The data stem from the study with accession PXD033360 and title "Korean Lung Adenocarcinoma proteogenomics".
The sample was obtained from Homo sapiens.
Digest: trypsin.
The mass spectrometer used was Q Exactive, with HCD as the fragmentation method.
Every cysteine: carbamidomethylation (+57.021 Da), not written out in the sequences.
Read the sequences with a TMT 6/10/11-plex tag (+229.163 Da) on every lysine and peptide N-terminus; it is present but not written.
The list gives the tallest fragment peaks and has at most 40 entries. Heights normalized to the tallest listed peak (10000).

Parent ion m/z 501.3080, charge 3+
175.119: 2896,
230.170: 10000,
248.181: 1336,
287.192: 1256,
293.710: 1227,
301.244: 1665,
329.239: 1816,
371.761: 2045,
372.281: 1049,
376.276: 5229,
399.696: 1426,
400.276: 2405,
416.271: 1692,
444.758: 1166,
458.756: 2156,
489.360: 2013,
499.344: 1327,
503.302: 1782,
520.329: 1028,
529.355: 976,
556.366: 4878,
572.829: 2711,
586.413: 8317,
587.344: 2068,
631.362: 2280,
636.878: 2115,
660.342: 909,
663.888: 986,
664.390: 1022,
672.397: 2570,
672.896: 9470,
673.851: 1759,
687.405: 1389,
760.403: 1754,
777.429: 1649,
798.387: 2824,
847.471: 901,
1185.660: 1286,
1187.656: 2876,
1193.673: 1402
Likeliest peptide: VSSQERPLK, secure
Modified residues: only the fixed ones; Formula: C60[13C]8H118N16[15N]2O19; Calculated mass: 1500.9030 Da; Explained intensity: 45%; Cleavages seen: 8 of 8; From protein: Protein-associating with the carboxyl-terminal domain of ezrin (SCYL3, Q8IZE3); Taxon: Homo sapiens; Measured neutral mass: 1500.902 Da
Peaks accounted for: {"230.170": "whole tag", "586.413": "y3", "376.276": "y1", "631.362": "b4", "458.756": "b6^2", "587.344": "y8^2", "371.761": "y4^2", "489.360": "y2", "329.239": "b1", "503.302": "b3", "760.403": "b5", "416.271": "b2", "301.244": "a1", "293.710": "y3^2"}